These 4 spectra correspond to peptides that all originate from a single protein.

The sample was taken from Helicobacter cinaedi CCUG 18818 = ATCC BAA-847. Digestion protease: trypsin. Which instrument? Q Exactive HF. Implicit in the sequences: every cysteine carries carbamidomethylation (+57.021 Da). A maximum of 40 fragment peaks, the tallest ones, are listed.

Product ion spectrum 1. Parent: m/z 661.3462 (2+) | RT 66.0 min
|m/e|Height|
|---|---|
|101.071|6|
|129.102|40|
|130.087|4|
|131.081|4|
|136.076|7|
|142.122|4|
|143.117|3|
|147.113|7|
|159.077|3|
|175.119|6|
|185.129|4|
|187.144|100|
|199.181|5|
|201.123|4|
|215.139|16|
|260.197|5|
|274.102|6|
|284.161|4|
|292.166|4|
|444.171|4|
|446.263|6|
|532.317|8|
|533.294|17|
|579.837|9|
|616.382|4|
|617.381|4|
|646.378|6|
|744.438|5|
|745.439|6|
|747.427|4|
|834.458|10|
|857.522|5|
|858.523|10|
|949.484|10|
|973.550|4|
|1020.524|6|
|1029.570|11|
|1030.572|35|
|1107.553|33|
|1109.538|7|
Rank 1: TISADSTISGELK 99%
Identified fragments:
ion	m/z
y1-H2O	129.102
y1-NH3	130.087
int(SA-CO)	131.081
y1	147.113
int(SA)	159.077
a2	187.144
int(IS)	201.123
b2	215.139
y2	260.197
int(SAD)	274.102
b3-H2O	284.161
y4	446.263
y5	533.294
y6	646.378
y7	747.427
y8	834.458
y9	949.484
y10	1020.524
y11	1107.553
Another precursor seems to contribute: YKGDIQSLIQR (2+), giving y1 175.119, b2 292.166, y5 616.382, y6 744.438, y7 857.522, y9 1029.570

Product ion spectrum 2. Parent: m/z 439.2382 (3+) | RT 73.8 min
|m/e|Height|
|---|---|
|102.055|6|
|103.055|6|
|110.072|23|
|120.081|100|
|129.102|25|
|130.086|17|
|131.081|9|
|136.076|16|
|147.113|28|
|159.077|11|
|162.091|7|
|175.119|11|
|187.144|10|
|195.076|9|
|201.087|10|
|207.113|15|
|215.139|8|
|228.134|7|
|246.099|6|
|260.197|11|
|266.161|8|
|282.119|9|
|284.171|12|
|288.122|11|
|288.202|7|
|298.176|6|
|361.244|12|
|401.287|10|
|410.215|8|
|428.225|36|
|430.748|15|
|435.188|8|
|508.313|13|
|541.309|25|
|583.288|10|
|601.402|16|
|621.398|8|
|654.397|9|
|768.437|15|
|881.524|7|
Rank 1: FSAEINLIGSHK 99%
Identified fragments:
ion	m/z
imm(E)	102.055
imm(H)	110.072
imm(F)	120.081
y1-H2O	129.102
y1-NH3	130.086
int(SA-CO)	131.081
y1	147.113
int(SA)	159.077
int(AE)	201.087
a2	207.113
int(IN)	228.134
y2-H2O	266.161
int(GSH)	282.119
y2	284.171
y4-H2O	410.215
y4	428.225
b4	435.188
y5	541.309
y6	654.397
y7	768.437
y8	881.524

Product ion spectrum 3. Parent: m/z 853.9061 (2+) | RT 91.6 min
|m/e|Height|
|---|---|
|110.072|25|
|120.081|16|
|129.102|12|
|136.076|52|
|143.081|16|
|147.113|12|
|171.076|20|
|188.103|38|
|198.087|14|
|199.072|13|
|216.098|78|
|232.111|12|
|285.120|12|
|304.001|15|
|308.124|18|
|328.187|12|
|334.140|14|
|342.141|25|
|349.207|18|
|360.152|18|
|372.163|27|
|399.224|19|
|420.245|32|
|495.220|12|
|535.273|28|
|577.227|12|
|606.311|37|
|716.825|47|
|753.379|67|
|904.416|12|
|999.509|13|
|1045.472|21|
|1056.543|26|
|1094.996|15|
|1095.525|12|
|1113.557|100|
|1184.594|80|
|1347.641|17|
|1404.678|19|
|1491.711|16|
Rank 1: NTSGYAGGFVFADATTK 99%
Identified fragments:
ion	m/z
imm(F)	120.081
y1-H2O	129.102
imm(Y)	136.076
y1	147.113
a2	188.103
b2-H2O	198.087
b2-NH3	199.072
b2	216.098
b3-H2O	285.120
int(SGY)	308.124
int(FAD)	334.140
b4-H2O	342.141
y3	349.207
b4	360.152
y4	420.245
y5	535.273
b6-NH3	577.227
y6	606.311
y7	753.379
y9	999.509
y10	1056.543
y11	1113.557
y12	1184.594
y14	1404.678
y15	1491.711

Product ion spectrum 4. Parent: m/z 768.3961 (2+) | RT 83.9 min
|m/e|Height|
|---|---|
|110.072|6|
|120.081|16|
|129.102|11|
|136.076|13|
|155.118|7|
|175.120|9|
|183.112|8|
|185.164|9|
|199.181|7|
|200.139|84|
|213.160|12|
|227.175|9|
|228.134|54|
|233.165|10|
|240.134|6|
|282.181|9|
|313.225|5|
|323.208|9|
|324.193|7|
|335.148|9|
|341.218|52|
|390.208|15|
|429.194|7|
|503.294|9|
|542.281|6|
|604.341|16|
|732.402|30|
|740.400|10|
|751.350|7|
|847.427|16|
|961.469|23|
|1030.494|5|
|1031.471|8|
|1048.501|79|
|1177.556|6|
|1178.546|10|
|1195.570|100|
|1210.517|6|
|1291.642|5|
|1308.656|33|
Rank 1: NLLFSNDQTINTR 99%
Identified fragments:
ion	m/z
imm(F)	120.081
y1	175.120
int(LL-CO)	199.181
a2	200.139
int(LL)	227.175
b2	228.134
a3	313.225
b3-H2O	323.208
b3-NH3	324.193
b3	341.218
y3	390.208
y4	503.294
y5	604.341
y6	732.402
y7	847.427
y8	961.469
y9-H2O	1030.494
y9-NH3	1031.471
y9	1048.501
y10-H2O	1177.556
y10-NH3	1178.546
y10	1195.570
y11	1308.656

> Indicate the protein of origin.
Outer membrane autotransporter barrel domain protein (HCBAA847_2101, A0AAI8MPF4).